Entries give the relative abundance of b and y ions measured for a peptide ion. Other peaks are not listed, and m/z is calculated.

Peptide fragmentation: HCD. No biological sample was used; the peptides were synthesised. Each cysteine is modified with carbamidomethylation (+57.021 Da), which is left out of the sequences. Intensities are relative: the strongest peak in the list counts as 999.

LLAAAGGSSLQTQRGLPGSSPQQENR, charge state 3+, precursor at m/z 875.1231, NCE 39
175.119 <234> <y1>
227.175 <999> <b2>
289.162 <292> <y2>
298.213 <510> <b3>
369.250 <98> <b4>
386.191 <18> <y6(2+)>
418.204 <44> <y3>
440.287 <13> <b5>
546.263 <49> <y4>
550.260 <28> <y10(2+)>
674.322 <19> <y5>
713.363 <41> <y13(2+)>
771.374 <200> <y6>
777.393 <30> <y14(2+)>
827.916 <52> <y15(2+)>
858.406 <80> <y7>
891.946 <55> <y16(2+)>
945.438 <43> <y8>
948.488 <44> <y17(2+)>
992.004 <72> <y18(2+)>
1002.460 <70> <y9>
1035.520 <69> <y19(2+)>
1064.031 <86> <y20(2+)>
1092.541 <351> <y21(2+)>
1099.513 <440> <y10>
1128.060 <232> <y22(2+)>
1163.578 <173> <y23(2+)>
1199.097 <232> <y24(2+)>
1212.597 <35> <y11>
1255.639 <17> <y25(2+)>
1269.618 <131> <y12>
1524.849 <10> <b16>

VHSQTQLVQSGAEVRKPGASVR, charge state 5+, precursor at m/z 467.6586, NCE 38
175.119 <275> <y1>
237.135 <360> <b2>
274.187 <29> <y2>
277.140 <52> <b5(2+)>
293.669 <107> <y6(2+)>
323.870 <31> <y9(3+)>
324.167 <100> <b3>
357.716 <22> <y7(2+)>
361.219 <57> <y3>
366.884 <34> <y10(3+)>
390.563 <57> <y11(3+)>
397.711 <15> <b7(2+)>
409.570 <107> <y12(3+)>
432.257 <46> <y4>
435.767 <84> <y8(2+)>
438.581 <65> <y13(3+)>
452.225 <111> <b4>
485.301 <585> <y9(2+)>
489.278 <173> <y5>
549.823 <280> <y10(2+)>
553.273 <117> <b5>
585.341 <189> <y11(2+)>
586.331 <418> <y6>
613.852 <527> <y12(2+)>
657.368 <999> <y13(2+)>
681.331 <181> <b6>
683.341 <22> <b13(2+)>
714.426 <103> <y7>
721.397 <453> <y14(2+)>
770.931 <66> <y15(2+)>
794.416 <86> <b7>

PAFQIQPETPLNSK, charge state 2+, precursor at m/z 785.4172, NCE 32
147.113 <78> <y1>
169.097 <395> <b2>
234.145 <91> <y2>
316.166 <288> <b3>
348.188 <163> <y3>
444.224 <686> <b4>
461.272 <27> <y4>
557.308 <253> <b5>
558.325 <670> <y5>
659.372 <174> <y6>
685.367 <173> <b6>
788.415 <42> <y7>
885.468 <999> <y8>
1012.510 <38> <b9>
1013.526 <162> <y9>
1126.610 <186> <y10>
1254.669 <59> <y11>
1401.737 <26> <y12>

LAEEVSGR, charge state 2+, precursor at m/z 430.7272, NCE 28
175.119 <23> <y1>
185.128 <434> <b2>
209.624 <33> <y4(2+)>
232.140 <61> <y2>
314.171 <73> <b3>
319.172 <289> <y3>
338.667 <22> <y6(2+)>
374.185 <7> <y7(2+)>
418.241 <288> <y4>
443.214 <35> <b4>
547.283 <390> <y5>
676.326 <999> <y6>
747.363 <563> <y7>

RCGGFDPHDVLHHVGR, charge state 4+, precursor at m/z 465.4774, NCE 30
175.119 <41> <y1>
232.140 <72> <y2>
234.638 <367> <y4(2+)>
303.167 <96> <y5(2+)>
331.209 <243> <y3>
357.193 <284> <y9(3+)>
359.709 <33> <y6(2+)>
389.544 <766> <y10(3+)>
409.243 <52> <y7(2+)>
431.182 <43> <b4>
466.757 <269> <y8(2+)>
468.268 <237> <y4>
521.712 <68> <b9(2+)>
535.286 <279> <y9(2+)>
571.246 <60> <b10(2+)>
578.250 <46> <b5>
583.812 <29> <y10(2+)>
605.327 <78> <y5>
627.788 <27> <b11(2+)>
693.277 <999> <b6>
718.411 <32> <y6>
790.330 <12> <b7>
817.479 <32> <y7>
932.506 <16> <y8>

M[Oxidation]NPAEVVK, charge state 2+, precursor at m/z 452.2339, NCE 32
147.113 <360> <y1>
246.181 <135> <y2>
262.086 <280> <b2>
321.695 <194> <y6(2+)>
345.250 <98> <y3>
430.175 <21> <b4>
474.292 <123> <y4>
545.329 <180> <y5>
559.218 <26> <b5>
642.382 <999> <y6>
658.286 <35> <b6>
756.425 <78> <y7>

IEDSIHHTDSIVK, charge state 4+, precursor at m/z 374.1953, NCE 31
147.113 <999> <y1>
243.134 <116> <b2>
246.181 <530> <y2>
379.540 <99> <y10(3+)>
400.219 <182> <y7(2+)>
417.882 <80> <y11(3+)>
446.297 <175> <y4>
468.749 <620> <y8(2+)>
561.324 <144> <y5>
568.807 <93> <y10(2+)>
626.320 <149> <y11(2+)>
662.372 <139> <y6>
799.431 <149> <y7>

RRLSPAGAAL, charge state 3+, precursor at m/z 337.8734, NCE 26
132.102 <318> <y1>
157.108 <3> <b2(2+)>
203.139 <57> <y2>
257.166 <12> <b4(2+)>
313.210 <4> <b2>
341.211 <25> <b6(2+)>
369.722 <370> <b7(2+)>
405.241 <999> <b8(2+)>
440.759 <454> <b9(2+)>
681.415 <3> <b6>
738.437 <55> <b7>
809.474 <73> <b8>

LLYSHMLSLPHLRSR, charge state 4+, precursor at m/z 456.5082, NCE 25
175.119 <9> <y1>
227.175 <101> <b2>
373.189 <5> <b6(2+)>
383.228 <44> <y6(2+)>
390.239 <3> <b3>
403.901 <4> <y10(3+)>
439.770 <9> <y7(2+)>
449.587 <310> <y11(3+)>
478.598 <158> <y12(3+)>
483.286 <97> <y8(2+)>
532.952 <999> <y13(3+)>
539.828 <161> <y9(2+)>
570.647 <486> <y14(3+)>
605.348 <204> <y10(2+)>
614.330 <3> <b5>
673.877 <59> <y11(2+)>
703.387 <3> <b12(2+)>
717.393 <87> <y12(2+)>
745.370 <7> <b6>
798.925 <13> <y13(2+)>

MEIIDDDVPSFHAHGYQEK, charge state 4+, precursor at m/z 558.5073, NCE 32
147.113 <59> <y1>
261.090 <314> <b2>
276.155 <41> <y2>
374.174 <296> <b3>
381.182 <19> <y6(2+)>
404.214 <20> <y3>
416.701 <13> <y7(2+)>
434.207 <376> <y11(3+)>
485.230 <95> <y8(2+)>
487.258 <82> <b4>
558.765 <116> <y9(2+)>
567.277 <24> <y4>
602.281 <259> <y10(2+)>
602.285 <259> <b5>
624.299 <123> <y5>
650.807 <999> <y11(2+)>
700.341 <28> <y12(2+)>
717.312 <35> <b6>
757.855 <12> <y13(2+)>
761.358 <119> <y6>
815.368 <21> <y14(2+)>
832.339 <182> <b7>
872.882 <27> <y15(2+)>
929.424 <9> <y16(2+)>
969.454 <49> <y8>
1116.522 <11> <y9>
1203.554 <11> <y10>
1300.607 <19> <y11>

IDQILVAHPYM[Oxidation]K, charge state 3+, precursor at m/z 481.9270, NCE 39
147.113 <162> <y1>
229.118 <200> <b2>
277.636 <12> <y4(2+)>
294.148 <376> <y2>
346.165 <70> <y5(2+)>
357.177 <464> <b3>
381.684 <36> <y6(2+)>
431.218 <44> <y7(2+)>
457.212 <175> <y3>
470.261 <77> <b4>
487.760 <55> <y8(2+)>
554.264 <999> <y4>
691.323 <105> <y5>
762.360 <190> <y6>
861.429 <185> <y7>
974.513 <159> <y8>
1087.597 <37> <y9>

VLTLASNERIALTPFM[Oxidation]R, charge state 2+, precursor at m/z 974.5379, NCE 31
175.119 <999> <y1>
213.160 <360> <b2>
314.207 <494> <b3>
498.329 <86> <b5>
560.818 <180> <y9(2+)>
566.276 <195> <y4>
667.323 <102> <y5>
780.407 <65> <y6>
828.446 <127> <b8>
868.462 <52> <y15(2+)>
964.528 <115> <y8>
984.547 <233> <b9>
1097.631 <82> <b10>
1168.668 <160> <b11>
1281.753 <105> <b12>
1382.800 <490> <b13>

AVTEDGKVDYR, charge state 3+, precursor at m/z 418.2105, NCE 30
171.113 <174> <b2>
175.119 <66> <y1>
272.160 <6> <b3>
338.182 <999> <y2>
340.690 <20> <y5(2+)>
369.201 <133> <y6(2+)>
426.714 <189> <y7(2+)>
453.209 <138> <y3>
491.235 <76> <y8(2+)>
541.759 <378> <y9(2+)>
552.278 <214> <y4>
591.293 <26> <y10(2+)>
680.373 <49> <y5>
737.394 <211> <y6>
852.421 <325> <y7>
981.464 <34> <y8>

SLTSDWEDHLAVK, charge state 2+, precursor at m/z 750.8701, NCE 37
147.113 <447> <y1>
201.123 <999> <b2>
246.181 <212> <y2>
302.171 <199> <b3>
317.218 <289> <y3>
389.203 <9> <b4>
430.302 <224> <y4>
499.259 <65> <y8(2+)>
504.230 <28> <b5>
556.772 <42> <y9(2+)>
567.361 <422> <y5>
600.288 <63> <y10(2+)>
650.812 <36> <y11(2+)>
682.388 <230> <y6>
690.309 <17> <b6>
811.431 <240> <y7>
819.352 <17> <b7>
934.379 <13> <b8>
997.510 <228> <y8>
1071.438 <65> <b9>
1112.537 <138> <y9>
1184.522 <31> <b10>
1199.569 <171> <y10>
1255.559 <32> <b11>
1300.617 <140> <y11>